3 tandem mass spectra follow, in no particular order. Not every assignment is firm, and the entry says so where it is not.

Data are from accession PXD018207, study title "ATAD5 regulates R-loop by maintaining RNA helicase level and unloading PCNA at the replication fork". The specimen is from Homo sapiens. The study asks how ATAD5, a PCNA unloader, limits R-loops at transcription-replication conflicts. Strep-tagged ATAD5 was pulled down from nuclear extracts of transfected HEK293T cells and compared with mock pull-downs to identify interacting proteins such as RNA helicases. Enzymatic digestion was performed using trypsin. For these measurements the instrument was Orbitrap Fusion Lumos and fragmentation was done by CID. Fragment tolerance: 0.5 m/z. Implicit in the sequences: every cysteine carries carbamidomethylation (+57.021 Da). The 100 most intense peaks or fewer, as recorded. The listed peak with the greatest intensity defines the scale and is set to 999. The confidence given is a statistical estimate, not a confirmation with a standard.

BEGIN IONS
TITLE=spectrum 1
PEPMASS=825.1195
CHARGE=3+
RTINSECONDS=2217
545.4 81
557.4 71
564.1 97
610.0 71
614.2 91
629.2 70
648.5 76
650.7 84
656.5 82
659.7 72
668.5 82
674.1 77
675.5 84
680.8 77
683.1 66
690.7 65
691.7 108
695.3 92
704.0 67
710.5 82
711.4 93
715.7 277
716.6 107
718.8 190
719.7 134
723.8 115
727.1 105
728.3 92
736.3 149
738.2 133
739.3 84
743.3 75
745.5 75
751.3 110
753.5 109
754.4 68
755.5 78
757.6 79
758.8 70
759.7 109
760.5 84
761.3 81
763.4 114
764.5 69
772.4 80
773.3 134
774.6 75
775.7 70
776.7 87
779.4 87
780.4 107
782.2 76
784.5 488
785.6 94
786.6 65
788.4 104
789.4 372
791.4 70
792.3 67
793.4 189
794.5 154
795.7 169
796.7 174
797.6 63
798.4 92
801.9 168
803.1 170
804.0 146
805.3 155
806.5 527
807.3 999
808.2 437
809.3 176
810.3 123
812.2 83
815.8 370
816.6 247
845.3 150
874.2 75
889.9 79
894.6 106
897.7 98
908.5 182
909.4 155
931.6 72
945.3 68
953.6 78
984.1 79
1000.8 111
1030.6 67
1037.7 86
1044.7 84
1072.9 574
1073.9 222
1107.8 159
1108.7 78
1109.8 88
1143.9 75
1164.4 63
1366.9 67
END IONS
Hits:
#1 GEAAPGQGQAAVKAEPLLGAPGELLK as its M+1 isotope (confidence 75%)
#2 GEAAPGQ(deam)GQAAVKAEPLLGAPGELLK (confidence 5%)
Measured neutral mass: 2472.337 Da (M+1 peak)
Marked peaks, taking the likeliest candidate: 1072.9 -> y22++, 784.5 -> y8, 718.8 -> y14++, 1107.8 -> y11, 845.3 -> b18++, 788.4 -> b17++, 897.7 -> y9, 785.6 -> y8 M+1, 779.4 -> b9-NH3 or b17-H2O++, 1037.7 -> b12, 656.5 -> y6, 668.5 -> b8, 1108.7 -> y11 M+1, 1143.9 -> y24++, 931.6 -> y19++

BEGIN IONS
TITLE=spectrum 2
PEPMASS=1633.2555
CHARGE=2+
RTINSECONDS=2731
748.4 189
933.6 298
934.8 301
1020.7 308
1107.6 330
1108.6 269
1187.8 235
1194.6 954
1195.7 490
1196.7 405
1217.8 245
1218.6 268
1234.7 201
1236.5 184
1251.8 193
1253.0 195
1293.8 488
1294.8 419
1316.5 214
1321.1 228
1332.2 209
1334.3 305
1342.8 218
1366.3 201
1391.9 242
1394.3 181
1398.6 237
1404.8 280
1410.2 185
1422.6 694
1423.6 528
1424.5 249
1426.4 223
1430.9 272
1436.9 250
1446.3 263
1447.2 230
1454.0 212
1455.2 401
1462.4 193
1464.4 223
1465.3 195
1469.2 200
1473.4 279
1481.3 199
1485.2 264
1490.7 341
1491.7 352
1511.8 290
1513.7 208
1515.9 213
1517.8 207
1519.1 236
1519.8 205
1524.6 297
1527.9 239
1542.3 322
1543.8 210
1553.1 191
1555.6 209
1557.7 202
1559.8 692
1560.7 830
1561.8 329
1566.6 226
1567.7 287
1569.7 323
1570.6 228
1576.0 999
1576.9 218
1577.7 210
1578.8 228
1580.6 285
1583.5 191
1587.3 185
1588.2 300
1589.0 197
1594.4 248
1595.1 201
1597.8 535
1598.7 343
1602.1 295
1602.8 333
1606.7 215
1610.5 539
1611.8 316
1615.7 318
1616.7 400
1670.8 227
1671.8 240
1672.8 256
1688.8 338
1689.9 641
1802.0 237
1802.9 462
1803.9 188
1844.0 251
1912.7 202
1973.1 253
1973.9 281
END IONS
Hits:
#1 DIENQYETQITQ(deam)IEHEVSSSGQEVQSSAK (confidence 35%)
#2 DIENQYETQ(deam)ITQIEHEVSSSGQEVQSSAK (confidence 25%)
#3 DIEN(deam)QYETQITQIEHEVSSSGQEVQSSAK (confidence 20%)
#4 DIENQ(deam)YETQITQIEHEVSSSGQEVQSSAK (confidence 15%)
These differ only in where the modification sits.
Measured neutral mass: 3264.496 Da
Marked peaks, taking the likeliest candidate: 1576.0 -> y28++, 1194.6 -> y12, 1560.7 -> b13-NH3, 1422.6 -> y14, 1559.8 -> y15, 1423.6 -> y14 M+1, 1195.7 -> y12 M+1, 1293.8 -> y13, 1294.8 -> y13 M+1, 1688.8 -> y16, 1107.6 -> y11, 1561.8 -> b13-NH3 M+1, 1020.7 -> y10, 933.6 -> y9, 1404.8 -> y14-H2O, 1108.6 -> y11 M+1, 1844.0 -> b15, 1802.0 -> y17, 1187.8 -> y22++, 1578.8 -> b13 M+1, 1670.8 -> y16-H2O, 1577.7 -> b13, 1234.7 -> b10, 748.4 -> y7

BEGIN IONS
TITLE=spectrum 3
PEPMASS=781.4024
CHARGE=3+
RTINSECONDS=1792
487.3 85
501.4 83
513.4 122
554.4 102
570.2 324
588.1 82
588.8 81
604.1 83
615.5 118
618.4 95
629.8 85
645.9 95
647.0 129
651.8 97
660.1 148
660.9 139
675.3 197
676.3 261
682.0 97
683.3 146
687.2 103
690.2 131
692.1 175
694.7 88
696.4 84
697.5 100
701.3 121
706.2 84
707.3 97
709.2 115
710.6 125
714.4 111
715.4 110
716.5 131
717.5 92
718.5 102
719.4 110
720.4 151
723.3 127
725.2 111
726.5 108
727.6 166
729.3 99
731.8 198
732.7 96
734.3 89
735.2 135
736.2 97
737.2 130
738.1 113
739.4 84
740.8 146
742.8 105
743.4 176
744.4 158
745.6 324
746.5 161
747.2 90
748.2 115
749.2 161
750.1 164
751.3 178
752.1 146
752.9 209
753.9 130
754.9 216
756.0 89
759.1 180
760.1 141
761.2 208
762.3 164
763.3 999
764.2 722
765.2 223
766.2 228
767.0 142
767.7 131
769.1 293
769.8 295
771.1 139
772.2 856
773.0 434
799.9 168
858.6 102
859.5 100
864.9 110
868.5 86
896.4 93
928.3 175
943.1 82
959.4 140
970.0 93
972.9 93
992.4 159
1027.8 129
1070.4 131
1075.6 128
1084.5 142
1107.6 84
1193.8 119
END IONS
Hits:
#1 HKIIILDEADSM(ox)TDGAQQALR as its M+1 isotope (confidence 98%)
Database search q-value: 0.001 | Measured neutral mass: 2341.185 Da (M+1 peak) | Order not fixed by the main ion series: H1-L6, E8-S11, G15-A16, Q18-R21
Marked peaks: 754.9 -> y14++, 743.4 -> y7, 692.1 -> b12++, 799.9 -> b14++, 959.4 -> y9, 615.5 -> y5, 718.5 -> b6, 858.6 -> y8, 618.4 -> b11++, 487.3 -> y4